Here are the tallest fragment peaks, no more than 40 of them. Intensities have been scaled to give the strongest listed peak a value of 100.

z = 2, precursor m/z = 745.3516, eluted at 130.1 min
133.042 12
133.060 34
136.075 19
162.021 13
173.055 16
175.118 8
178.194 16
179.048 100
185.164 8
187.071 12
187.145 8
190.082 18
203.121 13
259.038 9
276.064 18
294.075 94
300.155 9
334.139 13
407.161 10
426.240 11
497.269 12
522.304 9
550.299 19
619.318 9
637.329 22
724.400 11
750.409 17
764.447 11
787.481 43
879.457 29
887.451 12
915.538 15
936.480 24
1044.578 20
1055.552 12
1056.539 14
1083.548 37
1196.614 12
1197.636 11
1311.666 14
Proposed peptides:
- GELLHSLEGFLDC[Carbamidomethyl] (prob. 99%)
Mass error: -2.2 ppm
Intensity explained: 58%
Measured neutral mass: 1488.689 Da
Residues the ladder does not order: G1-E2, L4-H5
Annotated peaks: immonium C(cam) = 133.042 | y(1) = 179.048 | b(2) = 187.071 | y(2)-H2O = 276.064 | y(2) = 294.075 | b(3) = 300.155 | EGF internal = 334.139 | y(3) = 407.161 | a(5) = 522.304 | b(5) = 550.299 | b(6)-H2O = 619.318 | b(6) = 637.329 | b(7) = 750.409 | b(8) = 879.457 | b(9) = 936.480 | a(10) = 1055.552 | b(10) = 1083.548 | b(12) = 1311.666

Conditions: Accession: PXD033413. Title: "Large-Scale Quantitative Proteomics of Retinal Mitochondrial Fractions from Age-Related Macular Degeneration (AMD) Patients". Organism: Homo sapiens. Label-free quantitative proteomics of organelle (mitochondria)-enriched fractions of retinal pigment epithelium from human donor eyes, comparing donors without AMD (Minnesota Grading System stage 1) with donors with early AMD (stage 2). The aim is to find dysregulation of the RPE mitochondrial proteome during the transition from healthy aging to early AMD. Sample conditions: material: retinal pigment epithelium, organelle-enriched fraction; clinical group: no AMD (Minnesota Grading System stage 1). Enzyme used for proteolysis: trypsin. The spectra were recorded on Orbitrap Fusion Lumos.